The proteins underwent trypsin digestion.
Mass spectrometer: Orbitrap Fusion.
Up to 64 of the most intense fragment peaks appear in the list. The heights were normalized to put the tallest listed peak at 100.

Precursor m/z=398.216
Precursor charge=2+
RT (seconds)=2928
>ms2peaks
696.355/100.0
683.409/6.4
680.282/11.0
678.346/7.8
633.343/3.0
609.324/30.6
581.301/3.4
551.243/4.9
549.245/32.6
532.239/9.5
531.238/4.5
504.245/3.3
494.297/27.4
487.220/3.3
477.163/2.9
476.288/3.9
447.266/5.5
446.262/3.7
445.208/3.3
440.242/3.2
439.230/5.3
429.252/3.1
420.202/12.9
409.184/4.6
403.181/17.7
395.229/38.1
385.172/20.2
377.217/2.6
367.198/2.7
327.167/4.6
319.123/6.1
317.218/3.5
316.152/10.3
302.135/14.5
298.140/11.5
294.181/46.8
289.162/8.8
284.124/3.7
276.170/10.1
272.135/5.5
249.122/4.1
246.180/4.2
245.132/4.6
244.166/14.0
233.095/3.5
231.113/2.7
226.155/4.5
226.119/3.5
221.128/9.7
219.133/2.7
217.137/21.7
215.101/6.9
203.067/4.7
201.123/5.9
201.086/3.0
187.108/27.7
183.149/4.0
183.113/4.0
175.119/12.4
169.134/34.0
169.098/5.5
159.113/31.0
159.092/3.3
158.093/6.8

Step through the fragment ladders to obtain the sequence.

Neutral precursor mass: 794.417 Da, from m/z 398.216 at charge 2+.

The y ladder begins at 19.018 (water plus a proton) and is read from the C-terminus:
y2 294.181: +275.163 = possibly F + K
y3 395.229: +101.048 = T
y4 494.297: +99.068 = V
y5 609.324: +115.027 = D
y6 696.355: +87.031 = S
Beyond the last y ion, up to the whole peptide (MH+): 99.07 = V

b series read N-terminus first; origin at a proton (1.007):
b2 187.108: +186.101 = possibly S + V
b3 302.135: +115.027 = D

What the steps support is VSDVT[275.163 Da]; they leave the rest open.

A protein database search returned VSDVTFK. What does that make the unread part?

275.163 = FK (calculated 275.163)
Peptide mass: 794.417 Da (calculated).

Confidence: very high, 99%
Peak annotations: 159.113 a2+, 169.098 b2-H2O+, 183.113 internal-VT-H2O, 187.108 b2+, 201.123 internal-VT, 203.067 internal-SD, 215.101 internal-DV, 221.128 internal-TF-CO, 231.113 internal-TF-H2O, 249.122 internal-TF, 276.170 y2-H2O+, 284.124 b3-H2O+, 294.181 y2+, 298.140 internal-DVT-H2O, 302.135 b3+, 316.152 internal-DVT, 377.217 y3-H2O+, 395.229 y3+, 403.181 internal-SDVT, 476.288 y4-H2O+, 494.297 y4+, 609.324 y5+, 678.346 y6-H2O+, 696.355 y6+